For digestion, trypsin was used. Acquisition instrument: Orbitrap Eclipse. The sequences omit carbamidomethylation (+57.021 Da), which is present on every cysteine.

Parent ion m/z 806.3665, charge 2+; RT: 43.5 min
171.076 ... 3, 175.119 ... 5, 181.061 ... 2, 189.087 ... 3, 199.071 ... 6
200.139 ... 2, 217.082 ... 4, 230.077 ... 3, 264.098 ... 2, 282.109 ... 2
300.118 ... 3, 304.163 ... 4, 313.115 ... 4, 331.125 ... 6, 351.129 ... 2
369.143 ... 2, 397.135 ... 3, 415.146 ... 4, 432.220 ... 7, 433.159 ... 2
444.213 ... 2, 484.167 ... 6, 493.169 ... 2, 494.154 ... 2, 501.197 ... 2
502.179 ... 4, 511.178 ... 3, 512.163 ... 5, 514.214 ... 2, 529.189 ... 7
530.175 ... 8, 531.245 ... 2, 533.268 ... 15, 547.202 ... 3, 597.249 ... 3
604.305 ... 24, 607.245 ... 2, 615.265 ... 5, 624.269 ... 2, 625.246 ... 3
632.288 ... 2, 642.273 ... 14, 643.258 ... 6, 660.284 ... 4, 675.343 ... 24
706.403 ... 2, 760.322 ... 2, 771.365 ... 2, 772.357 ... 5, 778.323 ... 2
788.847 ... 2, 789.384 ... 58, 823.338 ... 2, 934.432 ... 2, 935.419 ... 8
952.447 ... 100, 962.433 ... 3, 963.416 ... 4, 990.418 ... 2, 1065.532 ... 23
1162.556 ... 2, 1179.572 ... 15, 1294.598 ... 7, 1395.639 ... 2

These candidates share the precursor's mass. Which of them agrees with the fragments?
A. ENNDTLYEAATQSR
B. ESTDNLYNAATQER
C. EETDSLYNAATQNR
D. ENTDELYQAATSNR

B, that is, ESTDNLYNAATQER.

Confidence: very strong, 99%
Marked peaks:
y1 175.12
a2 189.09
b2-H2O 199.07
b2 217.08
internal DN 230.08
b3-H2O 300.12
y2 304.16
internal TDN-H2O 313.12
internal TDN 331.13
b4-H2O 415.15
y3 432.22
b4 433.16
b5-H2O 529.19
b5-NH3 530.18
y4 533.27
b5 547.20
y5 604.31
a6 632.29
b6-H2O 642.27
b6-NH3 643.26
b6 660.28
y6 675.34
y7-NH3 772.36
y7 789.38
y8-H2O 934.43
y8-NH3 935.42
y8 952.45
b9-H2O 990.42
y9 1065.53
y10-NH3 1162.56
y10 1179.57
y11 1294.60
y12 1395.64